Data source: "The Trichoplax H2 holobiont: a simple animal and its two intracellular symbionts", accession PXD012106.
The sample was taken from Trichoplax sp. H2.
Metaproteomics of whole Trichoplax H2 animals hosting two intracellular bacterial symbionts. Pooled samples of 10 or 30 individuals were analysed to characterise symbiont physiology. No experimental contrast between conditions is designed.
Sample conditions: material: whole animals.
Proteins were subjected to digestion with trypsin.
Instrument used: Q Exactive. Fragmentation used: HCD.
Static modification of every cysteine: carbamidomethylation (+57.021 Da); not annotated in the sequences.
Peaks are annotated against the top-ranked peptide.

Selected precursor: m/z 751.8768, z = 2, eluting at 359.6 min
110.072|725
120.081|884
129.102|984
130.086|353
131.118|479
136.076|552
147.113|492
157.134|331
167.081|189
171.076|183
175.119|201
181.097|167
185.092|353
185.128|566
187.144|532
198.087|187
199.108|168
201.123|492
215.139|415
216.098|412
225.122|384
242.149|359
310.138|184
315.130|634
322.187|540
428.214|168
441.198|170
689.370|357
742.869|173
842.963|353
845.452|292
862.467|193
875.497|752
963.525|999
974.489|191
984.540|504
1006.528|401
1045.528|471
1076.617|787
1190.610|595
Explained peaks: 129.102 is y1-H2O, 130.086 is y1-NH3, 147.113 is y1, 198.087 is b2-H2O, 216.098 is b2, 441.198 is b4-NH3, 742.869 is p-H2O 2+, 845.452 is y7, 974.489 is y8, 1045.528 is y9
ID: QSEIAEAWDNLVK [90%]
Chemical formula: C66H103N17O23; Monoisotopic mass: 1501.7413 Da; Intensity explained: 22%; Bonds covered: 5 of 12; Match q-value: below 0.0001; Observed mass: 1501.739 Da; Stretches of unproven order: Q1-S2, E3-I4, A7-V12